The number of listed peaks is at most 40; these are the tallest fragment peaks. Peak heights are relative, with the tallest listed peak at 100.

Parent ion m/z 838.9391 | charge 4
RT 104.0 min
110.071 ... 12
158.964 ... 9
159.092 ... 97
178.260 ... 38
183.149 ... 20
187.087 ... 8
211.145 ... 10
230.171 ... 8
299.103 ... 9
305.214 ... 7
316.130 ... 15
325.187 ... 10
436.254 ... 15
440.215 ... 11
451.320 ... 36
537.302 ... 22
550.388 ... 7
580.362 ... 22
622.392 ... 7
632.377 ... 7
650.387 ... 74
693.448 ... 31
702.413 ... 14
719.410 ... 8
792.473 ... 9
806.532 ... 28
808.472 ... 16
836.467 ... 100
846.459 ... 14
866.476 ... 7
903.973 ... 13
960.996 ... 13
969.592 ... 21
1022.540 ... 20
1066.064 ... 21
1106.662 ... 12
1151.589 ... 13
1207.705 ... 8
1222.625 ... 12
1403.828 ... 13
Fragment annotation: 451.320 -> y1, 580.362 -> y2, 693.448 -> y3, 806.532 -> y4, 969.592 -> y5, 1106.662 -> y6, 1207.705 -> y7, 1403.828 -> y9, 702.413 -> y9(2+), 846.459 -> y12(2+), 903.973 -> y13(2+), 960.996 -> y14(2+), 1066.064 -> y16(2+), 436.254 -> b1, 537.302 -> b2, 650.387 -> b3, 836.467 -> b4, 1022.540 -> b5, 1151.589 -> b6, 1222.625 -> b7, 632.377 -> b3-H2O, 622.392 -> a3, 808.472 -> a4, 183.149 -> internal PL-CO, 211.145 -> internal PL, 316.130 -> internal WE, 325.187 -> internal PLN, 440.215 -> internal PLND, 110.071 -> Imm-H, 159.092 -> Imm-W, 305.214 -> tag ion
Ranking:
1. [TMTpro]-MTLWWEAPLNDGC[Carbamidomethyl]APVTHYIIEK[TMTpro] (0.99)
Modifications: a TMTpro tag on the N-terminus, carbamidomethylation on C13 and a TMTpro tag on K23
Monoisotopic mass: 3351.7281 Da
Intensity explained: 87%
Bond coverage: 18 of 22
Protein: Titin (Ttn, A2ASS6)
Species: Mus musculus
Precursor neutral mass: 3351.727 Da

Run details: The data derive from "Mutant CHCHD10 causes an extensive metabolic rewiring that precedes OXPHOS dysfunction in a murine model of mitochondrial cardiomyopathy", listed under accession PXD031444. The sample comes from Mus musculus. The sample was digested using trypsin. Tandem mass spectra were obtained on Orbitrap Fusion Lumos by means of HCD fragmentation.